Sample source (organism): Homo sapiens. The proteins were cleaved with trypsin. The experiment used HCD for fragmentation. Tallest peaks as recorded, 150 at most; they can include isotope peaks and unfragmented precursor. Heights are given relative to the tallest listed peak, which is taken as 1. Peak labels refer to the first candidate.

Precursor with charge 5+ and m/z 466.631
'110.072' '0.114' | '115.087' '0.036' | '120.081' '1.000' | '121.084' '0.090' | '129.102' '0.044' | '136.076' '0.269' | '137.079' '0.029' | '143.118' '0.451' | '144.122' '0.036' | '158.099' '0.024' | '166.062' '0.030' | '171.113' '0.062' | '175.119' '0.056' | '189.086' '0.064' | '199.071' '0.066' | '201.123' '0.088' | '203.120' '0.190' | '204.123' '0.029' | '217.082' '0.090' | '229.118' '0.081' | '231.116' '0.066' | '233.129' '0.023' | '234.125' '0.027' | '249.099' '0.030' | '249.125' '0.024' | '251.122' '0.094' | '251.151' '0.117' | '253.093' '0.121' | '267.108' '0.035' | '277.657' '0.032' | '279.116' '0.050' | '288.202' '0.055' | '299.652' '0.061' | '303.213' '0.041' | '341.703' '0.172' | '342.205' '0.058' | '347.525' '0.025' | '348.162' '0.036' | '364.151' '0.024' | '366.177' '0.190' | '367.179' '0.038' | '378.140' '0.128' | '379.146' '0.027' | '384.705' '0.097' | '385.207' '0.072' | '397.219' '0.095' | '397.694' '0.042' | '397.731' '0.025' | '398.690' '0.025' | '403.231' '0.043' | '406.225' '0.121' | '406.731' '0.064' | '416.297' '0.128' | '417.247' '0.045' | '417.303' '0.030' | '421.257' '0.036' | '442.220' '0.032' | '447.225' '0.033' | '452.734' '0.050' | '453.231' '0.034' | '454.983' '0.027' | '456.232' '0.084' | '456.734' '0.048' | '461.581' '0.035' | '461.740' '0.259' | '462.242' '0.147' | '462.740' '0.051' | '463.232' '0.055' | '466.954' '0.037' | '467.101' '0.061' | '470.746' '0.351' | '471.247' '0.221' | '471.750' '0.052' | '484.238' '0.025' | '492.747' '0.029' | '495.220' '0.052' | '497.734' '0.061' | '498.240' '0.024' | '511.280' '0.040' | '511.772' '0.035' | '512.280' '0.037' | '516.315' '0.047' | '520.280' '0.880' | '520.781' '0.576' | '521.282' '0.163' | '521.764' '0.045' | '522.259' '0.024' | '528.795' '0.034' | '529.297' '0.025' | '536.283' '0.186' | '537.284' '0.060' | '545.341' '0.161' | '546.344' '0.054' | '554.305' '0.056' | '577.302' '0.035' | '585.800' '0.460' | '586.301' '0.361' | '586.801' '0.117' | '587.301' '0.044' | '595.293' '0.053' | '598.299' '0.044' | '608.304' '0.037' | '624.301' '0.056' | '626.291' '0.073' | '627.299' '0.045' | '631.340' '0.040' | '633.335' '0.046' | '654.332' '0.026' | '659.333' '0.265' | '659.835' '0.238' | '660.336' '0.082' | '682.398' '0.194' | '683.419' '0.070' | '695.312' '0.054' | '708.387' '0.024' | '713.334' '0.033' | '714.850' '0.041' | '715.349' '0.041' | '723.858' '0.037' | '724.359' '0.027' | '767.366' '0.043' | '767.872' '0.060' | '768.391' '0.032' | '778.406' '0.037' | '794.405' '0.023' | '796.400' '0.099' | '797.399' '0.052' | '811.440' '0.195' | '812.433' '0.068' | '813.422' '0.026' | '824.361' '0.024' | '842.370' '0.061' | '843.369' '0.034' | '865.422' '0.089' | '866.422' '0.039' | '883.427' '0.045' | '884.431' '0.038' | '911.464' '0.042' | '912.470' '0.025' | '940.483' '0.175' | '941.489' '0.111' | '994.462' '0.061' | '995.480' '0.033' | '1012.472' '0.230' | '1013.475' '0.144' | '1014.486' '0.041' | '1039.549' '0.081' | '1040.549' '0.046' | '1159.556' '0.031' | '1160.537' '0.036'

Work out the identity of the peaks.
120.08 is immonium F, 520.28 is y8^2+, 520.78 is y8^2+ isotope, 585.80 is y9^2+, 143.12 is a2, 586.30 is y9^2+ isotope, 470.75 is y7^2+, 136.08 is immonium Y, 659.33 is y10^2+, 461.74 is y7-H2O^2+, 659.84 is y10^2+ isotope, 1012.47 is b9, 471.25 is y7^2+ isotope, 811.44 is y6, 682.40 is y5, 366.18 is int IHD, 203.12 is int MV-CO, 536.28 is b5, 940.48 is y7, 341.70 is y5^2+, 521.28 is y8^2+ 2nd isotope, 545.34 is y4, 462.24 is y7-H2O^2+ isotope, 1013.48 is b9 isotope, 416.30 is y3, 406.23 is y6^2+, 253.09 is int HD, 586.80 is y9^2+ 2nd isotope, 251.15 is int IH, 110.07 is immonium H, 941.49 is y7 isotope, 796.40 is b7, 397.22 is y6-H2O^2+, 251.12 is int FM-CO, 121.08 is immonium F isotope, 217.08 is int SE, 865.42 is b8-H2O, 201.12 is int VE-CO, 660.34 is y10^2+ 2nd isotope, 1039.55 is y8, 229.12 is int VE, 231.12 is int MV, 199.07 is int SE-H2O, 189.09 is int SE-CO, 171.11 is b2, 497.73 is b9-H2O^2+, 994.46 is b9-H2O, 767.87 is y12^2+ isotope, 537.28 is b5 isotope, 342.21 is y5^2+ isotope, 463.23 is int IHDP, 546.34 is y4 isotope, 495.22 is int VEEH, 797.40 is b7 isotope, 471.75 is y7^2+ 2nd isotope, 462.74 is y7-H2O^2+ 2nd isotope, 279.12 is int FM, 633.34 is b6, 1040.55 is y8 isotope, 883.43 is b8, 587.30 is y9^2+ 3rd isotope, 129.10 is y1-H2O, 767.37 is y12^2+, 1014.49 is b9 2nd isotope, 715.35 is y11-NH3^2+, 303.21 is y2, 714.85 is y11-H2O^2+, 866.42 is b8-H2O isotope, 884.43 is b8 isotope, 367.18 is int IHD isotope, 723.86 is y11^2+, 421.26 is b4, 144.12 is a2 isotope, 511.77 is y8-NH3^2+, 267.11 is int EH, 442.22 is b8^2+, 417.30 is y3 isotope, 249.10 is int EH-H2O, 204.12 is int MV-CO isotope, 137.08 is immonium Y isotope, 724.36 is y11^2+ isotope, 364.15 is int SEF, 498.24 is b9-H2O^2+ isotope

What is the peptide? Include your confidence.
GIIHDPYSEFMVEEHELRK, 99%

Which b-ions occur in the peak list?
b2, b4, b5, b6, b7, b8 and b9.